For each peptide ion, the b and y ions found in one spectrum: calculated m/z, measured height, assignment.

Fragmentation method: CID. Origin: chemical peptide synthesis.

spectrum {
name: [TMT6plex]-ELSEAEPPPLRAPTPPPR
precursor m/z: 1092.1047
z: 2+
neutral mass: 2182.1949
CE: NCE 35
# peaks
359.213 4 <b1>
466.277 8 <y4>
472.297 6 <b2>
551.330 1 <y10 2+>
559.329 2 <b3>
648.383 41 <y12 2+>
664.378 4 <y6>
688.371 16 <b4>
735.415 14 <y7>
748.423 10 <y14 2+>
759.409 17 <b5>
760.420 3 <b12 2+>
812.944 2 <y15 2+>
856.460 8 <y16 2+>
888.451 100 <b6>
891.516 2 <y8>
913.002 46 <y17 2+>
956.523 1 <b16 2+>
985.504 10 <b7>
1004.600 7 <y9>
1179.609 1 <b9>
1198.705 1 <y11>
1292.694 1 <b10>
1295.758 78 <y12>
1424.801 3 <y13>
1448.795 6 <b11>
1495.838 8 <y14>
1519.832 3 <b12>
1711.913 2 <y16>
1717.932 8 <b14>
1912.038 2 <b16>
}

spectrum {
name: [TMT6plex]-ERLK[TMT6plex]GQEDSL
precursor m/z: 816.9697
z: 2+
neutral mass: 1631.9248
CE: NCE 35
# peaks
515.314 1 <b2>
585.872 3 <b6 2+>
628.398 1 <b3>
637.867 6 <y9 2+>
650.393 8 <b7 2+>
707.906 100 <b8 2+>
751.422 4 <b9 2+>
1118.625 1 <y8>
}

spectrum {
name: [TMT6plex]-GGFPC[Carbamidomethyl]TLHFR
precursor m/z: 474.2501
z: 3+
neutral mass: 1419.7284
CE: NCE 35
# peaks
175.119 8 <y1>
230.127 16 <y3 2+>
287.192 6 <b1>
322.187 21 <y2>
337.193 6 <y5 2+>
344.213 7 <b2>
417.208 2 <y6 2+>
459.246 62 <y3>
465.734 38 <y7 2+>
491.282 100 <b3>
550.281 13 <b8 2+>
567.779 2 <y9 2+>
572.330 31 <y4>
588.334 2 <b4>
623.816 7 <b9 2+>
673.378 41 <y5>
748.365 6 <b5>
833.409 11 <y6>
849.413 8 <b6>
930.461 2 <y7>
962.497 7 <b7>
}

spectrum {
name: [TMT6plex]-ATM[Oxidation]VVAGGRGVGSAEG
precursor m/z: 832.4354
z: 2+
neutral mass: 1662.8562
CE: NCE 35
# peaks
794.919 100 <b15 2+>
846.406 50 <y10>
917.444 100 <y11>
1016.512 50 <y12>
}

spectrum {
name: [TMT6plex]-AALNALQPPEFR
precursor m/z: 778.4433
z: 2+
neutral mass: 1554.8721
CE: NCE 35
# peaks
301.207 11 <b1>
322.187 22 <y2>
372.244 17 <b2>
443.743 1 <y7 2+>
485.328 15 <b3>
548.283 4 <y4>
599.371 20 <b4>
628.343 16 <y11 2+>
645.336 83 <y5>
670.409 31 <b5>
783.493 19 <b6>
886.478 14 <y7>
911.551 100 <b7>
957.515 13 <y8>
1008.604 2 <b8>
1071.558 22 <y9>
1184.642 12 <y10>
1234.699 12 <b10>
1255.679 16 <y11>
1381.768 4 <b11>
}

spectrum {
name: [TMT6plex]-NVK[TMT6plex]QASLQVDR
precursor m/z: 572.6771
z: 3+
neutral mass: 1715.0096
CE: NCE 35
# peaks
175.119 8 <y1>
344.213 4 <b1>
400.773 5 <b3 2+>
443.282 3 <b2>
464.803 9 <b4 2+>
500.321 11 <b5 2+>
517.273 1 <y4>
543.837 15 <b6 2+>
600.379 11 <b7 2+>
630.357 2 <y5>
637.375 6 <y9 2+>
664.409 32 <b8 2+>
686.909 7 <y10 2+>
713.943 9 <b9 2+>
717.389 5 <y6>
771.456 100 <b10 2+>
788.426 3 <y7>
916.485 2 <y8>
}

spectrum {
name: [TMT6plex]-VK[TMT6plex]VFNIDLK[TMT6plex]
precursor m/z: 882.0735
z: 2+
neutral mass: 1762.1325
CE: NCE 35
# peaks
329.239 2 <b1>
376.276 14 <y1>
489.360 81 <y2>
489.795 15 <y6 2+>
523.842 3 <b5 2+>
580.384 2 <b6 2+>
604.387 9 <y3>
637.897 15 <b7 2+>
686.497 16 <b2>
694.439 1 <b8 2+>
717.471 5 <y4>
717.958 15 <y8 2+>
785.565 12 <b3>
831.514 12 <y5>
932.633 7 <b4>
978.582 12 <y6>
1046.676 9 <b5>
1077.651 12 <y7>
1159.760 9 <b6>
1274.787 100 <b7>
1387.871 10 <b8>
1434.908 7 <y8>
}

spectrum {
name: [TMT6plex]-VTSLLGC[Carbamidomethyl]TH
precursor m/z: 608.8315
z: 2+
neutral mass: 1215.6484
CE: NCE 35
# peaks
237.592 1 <y4 2+>
257.124 23 <y2>
329.239 14 <b1>
394.192 2 <y7 2+>
417.155 12 <y3>
430.286 8 <b2>
444.716 3 <y8 2+>
474.177 36 <y4>
517.318 34 <b3>
587.261 57 <y5>
630.402 57 <b4>
700.345 9 <y6>
743.486 67 <b5>
787.377 6 <y7>
800.508 41 <b6>
888.424 23 <y8>
960.539 61 <b7>
1061.586 100 <b8>
}